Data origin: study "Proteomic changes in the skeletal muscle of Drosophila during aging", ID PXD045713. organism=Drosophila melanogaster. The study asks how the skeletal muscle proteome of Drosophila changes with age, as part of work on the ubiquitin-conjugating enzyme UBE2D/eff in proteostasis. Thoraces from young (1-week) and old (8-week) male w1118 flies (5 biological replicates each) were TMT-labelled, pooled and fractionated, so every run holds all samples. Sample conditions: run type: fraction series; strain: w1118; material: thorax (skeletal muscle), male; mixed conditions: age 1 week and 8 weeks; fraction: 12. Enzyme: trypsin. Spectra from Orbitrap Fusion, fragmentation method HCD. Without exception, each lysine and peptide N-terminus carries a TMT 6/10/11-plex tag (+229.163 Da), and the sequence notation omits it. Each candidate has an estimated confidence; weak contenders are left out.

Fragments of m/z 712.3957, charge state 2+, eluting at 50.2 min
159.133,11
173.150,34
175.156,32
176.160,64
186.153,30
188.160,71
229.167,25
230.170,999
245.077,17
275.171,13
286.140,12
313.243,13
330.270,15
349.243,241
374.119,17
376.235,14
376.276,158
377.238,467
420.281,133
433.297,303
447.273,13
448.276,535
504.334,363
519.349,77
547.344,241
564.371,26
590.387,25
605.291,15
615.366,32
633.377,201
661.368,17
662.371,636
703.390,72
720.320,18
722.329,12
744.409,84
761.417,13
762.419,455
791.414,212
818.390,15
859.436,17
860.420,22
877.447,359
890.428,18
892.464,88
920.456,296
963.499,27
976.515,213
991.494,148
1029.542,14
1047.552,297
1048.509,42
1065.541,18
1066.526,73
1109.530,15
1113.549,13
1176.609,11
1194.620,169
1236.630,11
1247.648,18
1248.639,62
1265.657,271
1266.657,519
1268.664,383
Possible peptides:
#1 FAVDEEAGK, confident, 99%
Elemental formula: C58[13C]8H104N12[15N]2O20
Monoisotopic mass: 1422.7760 Da
Precursor mass error: +0.6 ppm
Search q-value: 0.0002
Source protein: Glycogen [starch] synthase (Glys, Q9VFC8)
Species: Drosophila melanogaster
Order taken from the database: none
Assignments: y1 +K 376.276; y2 +G 433.297; y3 +A 504.334; y4 +E 633.377; y5 +E 762.419; y6 +D 877.447; y7 +V 976.515; y8 +A 1047.552; b1 +F 377.238; b2 +A 448.276; b3 +V 547.344; b4 +D 662.371; b5 +E 791.414; b6 +E 920.456; b7 +A 991.494; b8 +G 1048.509; y4-H2O 615.366; y5-H2O 744.409; y6-H2O 859.436; y6-NH3 860.420; y8-H2O 1029.542; a1 349.243; a2 420.281; a3 519.349; a6 892.464; a7 963.499; precursor-H2O²⁺ 703.390; int DE 245.077; int AVD 286.140; int DEE 374.119; whole tag 230.170